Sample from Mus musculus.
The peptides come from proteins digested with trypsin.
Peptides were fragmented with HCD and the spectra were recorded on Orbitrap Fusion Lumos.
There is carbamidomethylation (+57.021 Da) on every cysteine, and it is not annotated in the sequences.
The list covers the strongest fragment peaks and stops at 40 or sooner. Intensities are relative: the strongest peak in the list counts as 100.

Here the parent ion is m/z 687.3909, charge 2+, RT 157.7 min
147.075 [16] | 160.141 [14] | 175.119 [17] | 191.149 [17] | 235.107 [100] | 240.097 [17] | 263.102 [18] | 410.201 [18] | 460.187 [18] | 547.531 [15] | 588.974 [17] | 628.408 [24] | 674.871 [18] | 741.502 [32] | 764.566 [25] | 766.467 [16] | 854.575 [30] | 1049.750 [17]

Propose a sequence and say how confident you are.
DFEQLINIILR (confident)

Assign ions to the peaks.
[(175.119, "y1"), (628.408, "y5"), (741.502, "y6"), (854.575, "y7"), (263.102, "b2"), (235.107, "a2")]

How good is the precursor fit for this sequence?
With a calculated m/z of 687.3930, the error comes to -3.1 ppm.